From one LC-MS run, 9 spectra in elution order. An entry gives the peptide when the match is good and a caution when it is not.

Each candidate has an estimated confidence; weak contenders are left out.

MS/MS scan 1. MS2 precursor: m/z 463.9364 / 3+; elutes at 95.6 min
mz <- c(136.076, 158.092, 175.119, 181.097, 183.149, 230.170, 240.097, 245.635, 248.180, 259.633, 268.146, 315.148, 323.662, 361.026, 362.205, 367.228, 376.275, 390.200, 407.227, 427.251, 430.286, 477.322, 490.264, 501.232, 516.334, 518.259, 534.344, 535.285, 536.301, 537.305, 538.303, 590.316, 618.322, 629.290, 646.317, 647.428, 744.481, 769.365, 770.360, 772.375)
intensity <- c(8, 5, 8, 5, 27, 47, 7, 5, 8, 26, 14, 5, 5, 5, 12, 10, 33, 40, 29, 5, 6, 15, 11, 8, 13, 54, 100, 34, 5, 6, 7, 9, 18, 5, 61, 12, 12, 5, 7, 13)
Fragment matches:
mz,ion
230.17,whole tag
362.21,a1
376.28,y1
390.20,b1
477.32,y2
490.26,a2
501.23,b2-NH3
516.33,y3-H2O
518.26,b2
534.34,y3
618.32,a3
629.29,b3-NH3
646.32,b3
647.43,y4
744.48,y5
Peptide: [+229.1629]-C[+57.0215]QQPIGTK[+229.1629] (confidence 99%)
Intensity explained: 62%; Observed mass: 1388.787 Da

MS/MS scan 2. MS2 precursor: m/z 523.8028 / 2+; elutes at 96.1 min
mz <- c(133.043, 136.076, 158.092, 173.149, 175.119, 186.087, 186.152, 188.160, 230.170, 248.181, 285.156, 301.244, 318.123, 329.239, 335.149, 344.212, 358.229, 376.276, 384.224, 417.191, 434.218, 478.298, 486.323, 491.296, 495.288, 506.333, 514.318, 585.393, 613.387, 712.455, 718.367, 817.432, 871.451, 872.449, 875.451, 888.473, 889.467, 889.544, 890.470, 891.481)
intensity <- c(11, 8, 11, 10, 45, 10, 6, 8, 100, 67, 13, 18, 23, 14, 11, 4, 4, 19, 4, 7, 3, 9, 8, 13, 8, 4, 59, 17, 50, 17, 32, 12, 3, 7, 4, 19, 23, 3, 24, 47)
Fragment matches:
mz,ion
133.04,immonium C(cam)
158.09,y1-NH3
175.12,y1
230.17,whole tag
285.16,int GQV
301.24,a1
318.12,y2-NH3
329.24,b1
335.15,y2
384.22,int GQVV
417.19,y3-NH3
434.22,y3
486.32,a3
514.32,b3
585.39,a4
613.39,b4
712.46,b5
718.37,y6
Peptide: [+229.1629]-VGQVVC[+57.0215]R (confidence 99%)
Intensity explained: 59%; Observed mass: 1045.591 Da

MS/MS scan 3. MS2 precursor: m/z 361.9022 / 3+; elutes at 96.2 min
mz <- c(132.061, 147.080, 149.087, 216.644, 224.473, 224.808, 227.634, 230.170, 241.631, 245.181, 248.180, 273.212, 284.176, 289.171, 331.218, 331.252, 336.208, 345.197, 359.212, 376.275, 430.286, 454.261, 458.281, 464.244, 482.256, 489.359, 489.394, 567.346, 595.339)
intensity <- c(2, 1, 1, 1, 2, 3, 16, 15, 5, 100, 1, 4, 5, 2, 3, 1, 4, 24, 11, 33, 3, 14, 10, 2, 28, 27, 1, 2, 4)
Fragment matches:
mz,ion
230.17,whole tag
245.18,y2 2+
376.28,y1
489.36,y2
567.35,a5
595.34,b5
Peptide: [+229.1629]-GPGPGIK[+229.1629] (confidence 70%) or something unlisted (confidence 30%)
Observed mass: 1082.685 Da

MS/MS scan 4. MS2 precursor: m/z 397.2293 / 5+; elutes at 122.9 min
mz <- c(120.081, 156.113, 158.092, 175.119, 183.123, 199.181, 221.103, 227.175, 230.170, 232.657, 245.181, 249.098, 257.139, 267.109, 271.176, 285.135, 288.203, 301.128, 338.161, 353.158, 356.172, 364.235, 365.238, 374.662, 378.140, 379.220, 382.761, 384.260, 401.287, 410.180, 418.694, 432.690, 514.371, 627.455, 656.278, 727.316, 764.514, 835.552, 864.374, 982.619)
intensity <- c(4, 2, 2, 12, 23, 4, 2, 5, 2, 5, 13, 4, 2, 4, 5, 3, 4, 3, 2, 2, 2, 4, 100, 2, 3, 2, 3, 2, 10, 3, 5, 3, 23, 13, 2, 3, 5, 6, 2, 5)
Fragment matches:
mz,ion
120.08,immonium F
158.09,y1-NH3
175.12,y1
199.18,int LL-CO
227.18,int LL
230.17,whole tag
249.10,int EH-H2O
257.14,int HF-CO
267.11,int EH
271.18,y2-NH3
285.14,int HF
288.20,y2
356.17,int HFA
364.24,int HLL
365.24,a1
382.76,y6 2+
384.26,y3-NH3
401.29,y3
514.37,y4
627.46,y5
764.51,y6
835.55,y7
982.62,y8
Peptide: [+229.1629]-YVGGQEHFAHLLILR (confidence 99%)
Intensity explained: 75%; Observed mass: 1981.110 Da

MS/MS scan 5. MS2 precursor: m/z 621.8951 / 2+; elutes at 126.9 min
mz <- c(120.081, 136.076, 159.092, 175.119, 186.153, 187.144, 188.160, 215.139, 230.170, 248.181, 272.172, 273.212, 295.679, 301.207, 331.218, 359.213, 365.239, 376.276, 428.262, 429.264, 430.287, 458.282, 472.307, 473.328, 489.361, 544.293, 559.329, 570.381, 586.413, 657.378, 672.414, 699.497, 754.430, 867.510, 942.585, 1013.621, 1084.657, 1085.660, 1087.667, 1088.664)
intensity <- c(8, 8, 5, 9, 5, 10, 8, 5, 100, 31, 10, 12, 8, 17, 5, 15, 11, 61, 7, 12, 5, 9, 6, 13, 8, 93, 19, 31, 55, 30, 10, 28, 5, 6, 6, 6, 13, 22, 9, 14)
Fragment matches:
mz,ion
230.17,whole tag
273.21,a1
301.21,b1
376.28,y1
429.26,b2
489.36,y2
544.29,b3
586.41,y3
657.38,b4
699.50,y4
754.43,b5
867.51,b6
942.59,y6
Peptide: [+229.1629]-AQDLPLK[+229.1629] (confidence 99%)
Intensity explained: 59%; Observed mass: 1241.776 Da

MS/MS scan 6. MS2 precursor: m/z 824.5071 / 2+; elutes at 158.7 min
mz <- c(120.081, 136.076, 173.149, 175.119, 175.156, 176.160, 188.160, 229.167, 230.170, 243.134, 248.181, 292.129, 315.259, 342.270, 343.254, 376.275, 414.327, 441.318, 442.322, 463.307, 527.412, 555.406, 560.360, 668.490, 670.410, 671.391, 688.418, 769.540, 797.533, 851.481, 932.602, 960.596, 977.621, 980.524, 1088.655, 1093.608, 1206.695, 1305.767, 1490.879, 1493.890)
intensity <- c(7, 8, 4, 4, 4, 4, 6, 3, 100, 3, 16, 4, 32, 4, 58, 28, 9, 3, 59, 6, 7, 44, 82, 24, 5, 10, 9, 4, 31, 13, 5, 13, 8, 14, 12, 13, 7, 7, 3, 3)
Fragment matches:
mz,ion
136.08,immonium Y
230.17,whole tag
243.13,int LE
292.13,int YQ
315.26,a1
343.25,b1
376.28,y1
414.33,a2
442.32,b2
463.31,y2
527.41,a3
555.41,b3
560.36,y3
668.49,b4
670.41,y4-H2O
671.39,y4-NH3
688.42,y4
769.54,a5
797.53,b5
851.48,y5
932.60,a6
960.60,b6
980.52,y6
1088.66,b7
1093.61,y7
1206.70,y8
1305.77,y9
Peptide: [+229.1629]-IVILEYQPSK[+229.1629] (confidence 99%)
Intensity explained: 90%; Observed mass: 1647.000 Da

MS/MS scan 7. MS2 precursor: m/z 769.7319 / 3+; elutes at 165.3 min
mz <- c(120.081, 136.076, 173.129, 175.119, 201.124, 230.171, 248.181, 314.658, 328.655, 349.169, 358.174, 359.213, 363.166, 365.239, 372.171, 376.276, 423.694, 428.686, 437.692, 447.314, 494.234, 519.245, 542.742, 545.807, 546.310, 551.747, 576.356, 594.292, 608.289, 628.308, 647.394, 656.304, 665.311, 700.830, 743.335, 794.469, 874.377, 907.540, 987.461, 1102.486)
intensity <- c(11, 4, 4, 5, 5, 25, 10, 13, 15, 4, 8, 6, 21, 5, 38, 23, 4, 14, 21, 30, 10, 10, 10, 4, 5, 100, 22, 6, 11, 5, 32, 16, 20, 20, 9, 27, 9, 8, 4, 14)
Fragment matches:
mz,ion
120.08,immonium F
230.17,whole tag
328.66,b3 2+
359.21,b1
363.17,b4-H2O 2+
372.17,b4 2+
376.28,y1
428.69,b5-H2O 2+
437.69,b5 2+
447.31,y2
494.23,b6 2+
519.25,b2
542.74,b7-H2O 2+
551.75,b7 2+
576.36,y3
608.29,b8 2+
628.31,a3
647.39,y4
656.30,b3
665.31,b9 2+
700.83,b10 2+
743.34,b4
794.47,y5
874.38,b5
907.54,y6
987.46,b6
1102.49,b7
Peptide: [+229.1629]-EC[+57.0215]HSMLDINALFAEAK[+229.1629] (confidence 99%)
Intensity explained: 87%; Observed mass: 2306.174 Da

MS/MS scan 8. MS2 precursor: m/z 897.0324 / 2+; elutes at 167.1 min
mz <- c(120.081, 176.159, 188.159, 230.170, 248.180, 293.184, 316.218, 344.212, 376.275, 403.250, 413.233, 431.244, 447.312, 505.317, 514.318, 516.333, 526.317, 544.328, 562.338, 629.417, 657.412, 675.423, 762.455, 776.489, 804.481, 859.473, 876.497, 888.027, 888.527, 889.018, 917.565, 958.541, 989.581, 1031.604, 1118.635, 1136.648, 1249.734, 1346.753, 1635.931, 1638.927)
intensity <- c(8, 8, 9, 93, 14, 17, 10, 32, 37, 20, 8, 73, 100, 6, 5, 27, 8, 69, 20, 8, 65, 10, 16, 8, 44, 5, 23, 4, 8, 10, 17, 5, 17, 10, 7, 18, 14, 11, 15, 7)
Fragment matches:
mz,ion
120.08,immonium F
230.17,whole tag
316.22,a1
344.21,b1
376.28,y1
403.25,a2
413.23,b2-H2O
431.24,b2
447.31,y2
516.33,a3
526.32,b3-H2O
544.33,b3
562.34,y3
629.42,a4
657.41,b4
675.42,y4
762.46,y5
776.49,a5
804.48,b5
859.47,y6-NH3
876.50,y6
888.03,precursor-H2O 2+
888.53,precursor-H2O 2+ isotope
917.57,b6
989.58,y7
1031.60,b7
1118.64,b8
1136.65,y8
1249.73,y9
1346.75,b10
Peptide: [+229.1629]-NSILFLNSLDAK[+229.1629] (confidence 99%)
Intensity explained: 89%; Observed mass: 1792.050 Da

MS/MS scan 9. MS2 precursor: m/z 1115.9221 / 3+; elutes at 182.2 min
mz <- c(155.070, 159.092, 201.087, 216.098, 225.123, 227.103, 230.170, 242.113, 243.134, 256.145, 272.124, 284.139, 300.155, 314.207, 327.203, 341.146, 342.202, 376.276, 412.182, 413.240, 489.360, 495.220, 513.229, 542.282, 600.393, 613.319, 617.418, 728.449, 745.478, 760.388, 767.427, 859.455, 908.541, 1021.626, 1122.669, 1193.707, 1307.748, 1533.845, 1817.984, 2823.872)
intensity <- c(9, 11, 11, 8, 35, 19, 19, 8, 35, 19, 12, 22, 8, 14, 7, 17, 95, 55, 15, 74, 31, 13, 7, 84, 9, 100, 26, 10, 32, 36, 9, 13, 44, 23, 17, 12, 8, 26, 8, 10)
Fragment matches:
mz,ion
159.09,immonium W
201.09,int AE
216.10,int SQ
225.12,b2-H2O
227.10,int EP
230.17,whole tag
243.13,b2
256.15,int PW-CO
272.12,int AEA
284.14,int PW
300.16,int VAE
314.21,a3
327.20,int IAAA
341.15,int PEN
342.20,b3
376.28,y1
412.18,int PENA
413.24,b4
489.36,y2
513.23,int PENAT
542.28,b5
600.39,y3-NH3
613.32,b6
617.42,y3
728.45,y4-NH3
745.48,y4
760.39,b7
767.43,y11 2+
859.46,b8
908.54,y5
1021.63,y6
1122.67,y7
1193.71,y8
1307.75,y9
1533.85,y11
Peptide: [+42.0106]-SLVAEAFVSQIAAAEPWPENATLYQQLK[+229.1629] (confidence 99%)
Intensity explained: 95%; Observed mass: 3344.744 Da

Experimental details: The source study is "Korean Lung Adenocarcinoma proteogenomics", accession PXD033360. Species of origin: Homo sapiens. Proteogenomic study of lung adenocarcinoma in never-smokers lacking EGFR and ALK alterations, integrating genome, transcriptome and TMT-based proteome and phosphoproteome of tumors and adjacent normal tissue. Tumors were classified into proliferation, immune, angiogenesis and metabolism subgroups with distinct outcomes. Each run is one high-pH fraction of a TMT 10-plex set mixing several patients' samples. The sample: material: lung tissue; clinical group: never-smoker lung adenocarcinoma without EGFR or ALK alteration; extract: tryptic peptides, high-pH reversed-phase fraction, global proteome; fraction: 21. Digestion protease: trypsin. Tandem mass spectra were obtained on Q Exactive by means of HCD fragmentation.